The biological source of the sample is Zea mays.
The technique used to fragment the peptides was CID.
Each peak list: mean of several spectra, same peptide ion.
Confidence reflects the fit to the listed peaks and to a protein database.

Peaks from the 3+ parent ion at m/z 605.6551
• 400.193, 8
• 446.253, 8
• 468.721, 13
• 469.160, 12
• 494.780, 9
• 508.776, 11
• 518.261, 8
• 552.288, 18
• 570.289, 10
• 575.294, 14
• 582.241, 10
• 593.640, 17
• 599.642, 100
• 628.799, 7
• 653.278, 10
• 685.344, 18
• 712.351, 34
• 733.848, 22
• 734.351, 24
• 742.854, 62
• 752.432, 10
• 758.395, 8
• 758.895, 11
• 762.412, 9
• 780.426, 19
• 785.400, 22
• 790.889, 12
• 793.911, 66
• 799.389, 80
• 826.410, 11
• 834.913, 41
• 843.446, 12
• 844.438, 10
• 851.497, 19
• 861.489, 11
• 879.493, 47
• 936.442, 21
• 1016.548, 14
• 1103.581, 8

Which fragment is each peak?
[(400.19, "y7^2"), (446.25, "y4"), (468.72, "y8^2"), (469.16, "SHED internal"), (508.78, "b9^2"), (518.26, "y9^2"), (552.29, "b10^2"), (570.29, "b5"), (575.29, "y5"), (599.64, "precursor-H2O^3"), (685.34, "b12^2"), (712.35, "y6"), (733.85, "b13-H2O^2"), (734.35, "b13-NH3^2"), (742.85, "b13^2"), (752.43, "a7"), (758.40, "y13^2"), (758.90, "y13^2 M+1"), (762.41, "b7-H2O"), (780.43, "b7"), (785.40, "y14-NH3^2"), (790.89, "b14-NH3^2"), (793.91, "y14^2"), (799.39, "y7"), (826.41, "b15-NH3^2"), (834.91, "b15^2"), (843.45, "y15^2"), (851.50, "a8"), (861.49, "b8-H2O"), (879.49, "b8"), (936.44, "y8"), (1016.55, "b9"), (1103.58, "b10")]

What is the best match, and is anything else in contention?
EVANRPIVHSHEDLAK
Conf.: 0.99
Runners-up: n/a

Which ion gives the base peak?
m/z 599.642: precursor-H2O^3, the whole peptide after loss of water.

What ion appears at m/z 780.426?
m/z 780.426 is b7: the first 7 residues (EVANRPI), charge 1+.